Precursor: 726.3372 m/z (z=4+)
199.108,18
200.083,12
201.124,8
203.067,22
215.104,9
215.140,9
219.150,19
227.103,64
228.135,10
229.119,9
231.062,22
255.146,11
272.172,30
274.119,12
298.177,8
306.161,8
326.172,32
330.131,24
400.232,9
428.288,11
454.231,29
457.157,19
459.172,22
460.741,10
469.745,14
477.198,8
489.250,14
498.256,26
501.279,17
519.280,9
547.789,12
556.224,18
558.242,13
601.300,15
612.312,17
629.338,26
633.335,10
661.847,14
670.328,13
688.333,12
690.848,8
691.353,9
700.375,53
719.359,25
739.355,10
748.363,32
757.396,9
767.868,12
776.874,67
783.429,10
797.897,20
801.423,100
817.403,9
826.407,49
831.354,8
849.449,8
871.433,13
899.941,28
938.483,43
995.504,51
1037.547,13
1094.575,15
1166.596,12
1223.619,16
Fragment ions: y2 = 272.172 | y3 = 400.232 | y4 = 501.279 | y5 = 629.338 | y6 = 700.375 | y7 = 801.423 | y8 = 995.504 | y8^2 = 498.256 | y9 = 1094.575 | y9^2 = 547.789 | y10 = 1223.619 | y10^2 = 612.312 | y11^2 = 661.847 | y12^2 = 719.359 | y13^2 = 776.874 | y14^2 = 826.407 | y15^2 = 899.941 | b2 = 231.062 | b4 = 457.157 | b5 = 556.224 | b7 = 831.354 | y2-NH3 = 255.146 | y8-H2O^2 = 489.250 | y13-H2O^2 = 767.868 | y14-H2O^2 = 817.403 | a2 = 203.067 | int(PE-CO) = 199.108 | int(EV-CO) = 201.124 | int(VD) = 215.104 | int(PE) = 227.103 | int(VQ) = 228.135 | int(EV) = 229.119 | int(SW) = 274.119 | int(PEV) = 326.172 | int(VDD) = 330.131 | int(PEVQ) = 454.231 | int(DDVE) = 459.172 | int(FVDD) = 477.198 | int(PEVQF) = 601.300 | int(PEVQFS) = 688.333
Match: DDPEVQFSWFVDDVEVH(+57.02)TAQTQPR
Confidence: outside chance, 30%
Other possibilities: DDPEVQFSWFVDDVE(+57.02)VHTAQTQPR (outside chance, 15%); DDPEVQFSWFVDD(+57.02)VEVHTAQTQPR (outside chance, 15%); DDPEVQFSWFVD(+57.02)DVEVHTAQTQPR (outside chance, 15%)
The doubt is over which residue is modified.

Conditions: enzyme=trypsin. Mass spectrometer Q Exactive HF, fragmentation HCD.